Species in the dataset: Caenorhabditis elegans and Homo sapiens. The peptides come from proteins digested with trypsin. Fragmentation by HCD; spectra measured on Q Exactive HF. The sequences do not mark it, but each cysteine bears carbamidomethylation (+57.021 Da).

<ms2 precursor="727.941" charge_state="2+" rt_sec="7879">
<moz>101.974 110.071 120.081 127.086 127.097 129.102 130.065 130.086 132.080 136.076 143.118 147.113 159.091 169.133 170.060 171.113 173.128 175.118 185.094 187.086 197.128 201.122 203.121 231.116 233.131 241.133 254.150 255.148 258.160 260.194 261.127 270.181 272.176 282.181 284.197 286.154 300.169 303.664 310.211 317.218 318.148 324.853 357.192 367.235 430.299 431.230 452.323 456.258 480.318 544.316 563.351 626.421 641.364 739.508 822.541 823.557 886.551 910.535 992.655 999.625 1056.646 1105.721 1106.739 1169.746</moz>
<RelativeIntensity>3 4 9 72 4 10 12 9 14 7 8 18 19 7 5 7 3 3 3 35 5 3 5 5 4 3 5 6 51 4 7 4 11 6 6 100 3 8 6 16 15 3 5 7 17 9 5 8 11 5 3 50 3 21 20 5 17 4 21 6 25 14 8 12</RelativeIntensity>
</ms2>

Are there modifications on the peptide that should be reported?
Yes, report oxidation on M6.

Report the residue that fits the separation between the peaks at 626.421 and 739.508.
Spacing 113.087 -> leucine or isoleucine (L/I), residue mass 113.084.

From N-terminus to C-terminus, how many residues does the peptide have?
13 amino acid residues.

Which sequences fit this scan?
VWLGIM[+15.9949]LPVLGIK (near certain, 99%)

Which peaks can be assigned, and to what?
b2 286.154
a2 258.160
y6 626.421
y10 1056.646
y7 739.508
y8-CH4SO 822.541
imm W 159.091
y1 147.113
y4 430.299
y8 886.551
y3 317.218
internal GIM[+15.9949] 318.148
y11 1169.746
internal WL-CO 272.176
internal PVLGI 480.318
y1-H2O 129.102
y1-NH3 130.086
internal LGIM[+15.9949] 431.230
b4 456.258
internal LG-CO 143.118
internal PVLG 367.235
internal PV-CO 169.133
internal LG 171.113
internal IM[+15.9949] 261.127
internal LGI 284.197
internal LPV 310.211
y9 999.625
internal PV 197.128
internal WLG 357.192
internal VLG 270.181
y2 260.194
internal IM[+15.9949]-CO 233.131
internal WL 300.169

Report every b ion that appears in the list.
b2 and b4.